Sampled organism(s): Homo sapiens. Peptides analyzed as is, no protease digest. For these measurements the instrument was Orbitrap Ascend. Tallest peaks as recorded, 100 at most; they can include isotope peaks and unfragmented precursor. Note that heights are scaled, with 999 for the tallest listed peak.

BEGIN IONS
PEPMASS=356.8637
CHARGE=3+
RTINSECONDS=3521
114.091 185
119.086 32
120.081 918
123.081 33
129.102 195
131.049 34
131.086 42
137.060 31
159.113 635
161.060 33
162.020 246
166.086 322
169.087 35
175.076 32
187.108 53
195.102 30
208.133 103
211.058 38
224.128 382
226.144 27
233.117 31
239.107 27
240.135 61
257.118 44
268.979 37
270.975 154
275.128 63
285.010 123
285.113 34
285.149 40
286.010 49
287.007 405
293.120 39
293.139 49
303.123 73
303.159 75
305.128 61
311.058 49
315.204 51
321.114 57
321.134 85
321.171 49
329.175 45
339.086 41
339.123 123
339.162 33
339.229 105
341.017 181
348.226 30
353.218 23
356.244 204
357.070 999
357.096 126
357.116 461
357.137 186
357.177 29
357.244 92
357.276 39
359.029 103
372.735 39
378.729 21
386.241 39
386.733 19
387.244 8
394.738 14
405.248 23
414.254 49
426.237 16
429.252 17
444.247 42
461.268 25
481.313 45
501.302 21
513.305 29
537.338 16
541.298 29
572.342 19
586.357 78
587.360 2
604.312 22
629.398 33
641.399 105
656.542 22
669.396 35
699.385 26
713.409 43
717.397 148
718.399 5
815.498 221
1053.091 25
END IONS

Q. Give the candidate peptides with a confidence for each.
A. SVKEKISMF
ID confidence: very high, 98%

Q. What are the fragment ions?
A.
- immonium F, 120.081
- a2, 159.113
- y1, 166.086
- b2, 187.108
- b3, 315.204
- int. KEK, 386.241
- b7 2+, 386.733
- int. KEK isotope, 387.244
- b4-H2O, 426.237
- b4, 444.247
- b5, 572.342

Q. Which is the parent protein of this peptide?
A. CTP synthase 1 (CTPS1, P17812), residues 225 to 233.